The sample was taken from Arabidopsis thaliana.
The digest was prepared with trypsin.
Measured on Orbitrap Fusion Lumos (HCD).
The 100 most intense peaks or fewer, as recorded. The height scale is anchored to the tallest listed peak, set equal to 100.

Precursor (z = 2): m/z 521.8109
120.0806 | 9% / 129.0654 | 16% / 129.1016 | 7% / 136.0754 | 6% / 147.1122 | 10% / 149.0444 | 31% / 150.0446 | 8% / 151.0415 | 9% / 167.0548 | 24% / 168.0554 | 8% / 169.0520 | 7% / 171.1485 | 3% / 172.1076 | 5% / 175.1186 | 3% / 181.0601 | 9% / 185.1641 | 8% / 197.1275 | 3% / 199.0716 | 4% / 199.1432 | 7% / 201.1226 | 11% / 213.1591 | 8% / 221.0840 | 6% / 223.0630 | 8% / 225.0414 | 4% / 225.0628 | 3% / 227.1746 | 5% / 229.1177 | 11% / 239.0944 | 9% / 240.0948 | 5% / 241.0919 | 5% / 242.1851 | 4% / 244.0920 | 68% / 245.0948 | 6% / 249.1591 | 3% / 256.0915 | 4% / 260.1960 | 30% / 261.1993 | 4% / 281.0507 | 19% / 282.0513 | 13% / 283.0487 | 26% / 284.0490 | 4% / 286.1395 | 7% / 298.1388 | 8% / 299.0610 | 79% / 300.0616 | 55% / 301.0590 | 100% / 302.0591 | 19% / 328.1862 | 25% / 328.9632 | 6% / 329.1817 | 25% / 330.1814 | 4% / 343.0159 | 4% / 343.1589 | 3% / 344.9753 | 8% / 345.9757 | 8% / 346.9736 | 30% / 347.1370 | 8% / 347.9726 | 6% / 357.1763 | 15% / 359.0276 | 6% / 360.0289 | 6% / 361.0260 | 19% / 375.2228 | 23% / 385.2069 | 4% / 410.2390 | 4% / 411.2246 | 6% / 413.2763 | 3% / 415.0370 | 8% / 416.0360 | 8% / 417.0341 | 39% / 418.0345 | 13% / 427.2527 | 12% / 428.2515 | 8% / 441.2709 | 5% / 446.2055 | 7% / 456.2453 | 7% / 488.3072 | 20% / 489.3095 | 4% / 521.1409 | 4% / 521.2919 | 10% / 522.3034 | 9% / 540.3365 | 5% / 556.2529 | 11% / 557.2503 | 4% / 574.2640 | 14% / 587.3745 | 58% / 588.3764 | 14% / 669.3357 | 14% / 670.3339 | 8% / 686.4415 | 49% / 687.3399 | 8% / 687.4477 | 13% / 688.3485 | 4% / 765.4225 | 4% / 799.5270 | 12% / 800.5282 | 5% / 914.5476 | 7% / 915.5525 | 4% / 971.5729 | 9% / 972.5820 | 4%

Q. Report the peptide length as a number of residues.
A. 10 residues.

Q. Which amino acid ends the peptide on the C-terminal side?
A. K (lysine).

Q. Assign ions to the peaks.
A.
- 129.07: b2
- 129.10: y1-H2O
- 147.11: y1
- 242.19: y2-H2O
- 244.09: b3
- 245.09: b3 M+1
- 260.20: y2
- 261.20: y2 M+1
- 286.14: int. GDL
- 328.19: int. DLV
- 329.18: a4
- 357.18: b4
- 375.22: y3
- 385.21: int. GDLV
- 427.25: int. DLVV
- 428.25: a5
- 441.27: int. VIDL
- 456.25: b5
- 488.31: y4
- 489.31: y4 M+1
- 587.37: y5
- 588.38: y5 M+1
- 686.44: y6
- 687.45: y6 M+1
- 799.53: y7
- 800.53: y7 M+1
- 914.55: y8
- 915.55: y8 M+1
- 971.57: y9
- 972.58: y9 M+1

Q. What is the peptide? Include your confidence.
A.
* AGDLVVIDLK | 99%

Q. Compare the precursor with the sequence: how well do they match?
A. Referenced to the computed m/z of 521.8108, the error is +0.2 ppm.

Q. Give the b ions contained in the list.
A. b2, b3, b4 and b5.